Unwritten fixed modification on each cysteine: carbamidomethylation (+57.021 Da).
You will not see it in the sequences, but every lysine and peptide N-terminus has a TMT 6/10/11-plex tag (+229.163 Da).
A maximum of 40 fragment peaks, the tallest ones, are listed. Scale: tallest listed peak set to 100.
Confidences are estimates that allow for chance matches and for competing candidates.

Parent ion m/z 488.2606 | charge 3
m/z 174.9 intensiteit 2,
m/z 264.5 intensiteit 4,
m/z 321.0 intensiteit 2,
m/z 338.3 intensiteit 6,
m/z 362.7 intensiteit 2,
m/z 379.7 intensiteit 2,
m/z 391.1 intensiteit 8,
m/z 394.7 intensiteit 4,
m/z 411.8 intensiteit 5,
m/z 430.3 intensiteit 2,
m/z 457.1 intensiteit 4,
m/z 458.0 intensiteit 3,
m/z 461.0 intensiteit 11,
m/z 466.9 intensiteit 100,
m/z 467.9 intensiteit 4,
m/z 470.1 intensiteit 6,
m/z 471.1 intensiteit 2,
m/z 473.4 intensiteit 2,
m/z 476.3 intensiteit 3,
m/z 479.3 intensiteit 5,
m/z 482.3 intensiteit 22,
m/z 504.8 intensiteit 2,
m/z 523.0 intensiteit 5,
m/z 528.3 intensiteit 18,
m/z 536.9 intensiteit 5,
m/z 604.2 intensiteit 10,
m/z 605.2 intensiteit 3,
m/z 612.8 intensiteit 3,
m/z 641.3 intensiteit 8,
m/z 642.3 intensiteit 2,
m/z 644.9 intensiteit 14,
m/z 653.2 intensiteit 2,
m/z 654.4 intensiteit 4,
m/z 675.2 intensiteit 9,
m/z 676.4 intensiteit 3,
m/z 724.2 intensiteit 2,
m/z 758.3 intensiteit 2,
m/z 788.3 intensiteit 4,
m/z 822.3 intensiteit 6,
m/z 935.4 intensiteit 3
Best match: INFAM[Oxidation]IHTDR (99%)
Modified residues: oxidation on M5
Formula: C61[13C]4H104N17[15N]O18S
Mass error: -0.1 ppm
Intensity explained: 43%
Backbone bonds with an ion: 7 of 9
Protein: Ribose-phosphate pyrophosphokinase 1 (PRS1, P32895)
Position in protein: 187-196
Organism: Saccharomyces cerevisiae
Observed mass: 1461.760 Da
Fragment ions:
  174.9 y1
  321.0 y5^2+
  391.1 y3
  394.7 y6^2+
  411.8 b5^2+
  457.1 b2
  482.3 precursor-18^3+
  528.3 y4
  536.9 b7^2+
  604.2 b3
  605.2 b3 M+1
  641.3 y5
  642.3 y5 M+1
  644.9 b9^2+
  675.2 b4
  788.3 y6
  822.3 b5
  935.4 b6

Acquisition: The biological material was derived from Saccharomyces cerevisiae. Yeast proteome changes during the heat shock response were quantified with TMT 2-plex labelling to assess the precision of peptide-level quantitation using multinotch MS3. Each labelled mix combines two conditions, was fractionated by basic-pH reversed-phase chromatography, and was analysed as a series of fractions; three such experiments were run. The sample: run type: fraction series; method: TMT 2-plex, multinotch SPS-MS3, Orbitrap Fusion; fraction: fraction 4. MS2 resolution: low (0.5 m/z tolerance).